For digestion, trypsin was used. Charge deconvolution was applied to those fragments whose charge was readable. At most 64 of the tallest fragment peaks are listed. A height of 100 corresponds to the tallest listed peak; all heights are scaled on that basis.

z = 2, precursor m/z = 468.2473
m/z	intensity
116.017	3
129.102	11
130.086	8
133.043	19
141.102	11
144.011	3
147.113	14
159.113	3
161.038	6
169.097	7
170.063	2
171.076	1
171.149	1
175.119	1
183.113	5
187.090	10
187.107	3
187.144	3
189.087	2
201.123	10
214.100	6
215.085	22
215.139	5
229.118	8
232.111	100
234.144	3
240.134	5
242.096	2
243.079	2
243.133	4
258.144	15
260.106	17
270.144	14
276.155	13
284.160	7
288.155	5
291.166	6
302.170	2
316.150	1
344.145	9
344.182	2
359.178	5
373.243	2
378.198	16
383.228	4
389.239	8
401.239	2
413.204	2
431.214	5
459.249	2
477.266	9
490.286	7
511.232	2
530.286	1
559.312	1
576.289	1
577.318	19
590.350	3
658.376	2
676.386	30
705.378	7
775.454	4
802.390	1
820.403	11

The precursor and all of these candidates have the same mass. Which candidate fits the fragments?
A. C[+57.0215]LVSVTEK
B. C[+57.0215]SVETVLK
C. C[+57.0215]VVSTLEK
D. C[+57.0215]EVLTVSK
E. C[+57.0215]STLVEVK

C fits best. Matched b and y fragment ions: 3 for A, 2 for B, 9 for C, 3 for D and 2 for E.

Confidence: 0.99
Ions assigned: 232.11 is a2, 676.39 is y6, 133.04 is a1, 577.32 is y5, 260.11 is b2, 258.14 is y2-18, 147.11 is y1, 270.14 is int(VST-18), 276.16 is y2, 129.10 is y1-18, 389.24 is y3, 130.09 is y1-17, 169.10 is int(VS-18), 284.16 is int(STL-18), 490.29 is y4, 288.16 is int(VST), 359.18 is b3, 215.14 is int(TL), 431.21 is int(STLE), 243.13 is int(LE), 775.45 is y7, 159.11 is int(VS-28), 187.11 is int(VS), 187.14 is int(TL-28), 658.38 is y6-18, 302.17 is int(STL), 344.18 is int(TLE), 401.24 is int(VSTL), 242.10 is b2-18, 189.09 is int(ST), 171.08 is int(ST-18), 559.31 is y5-18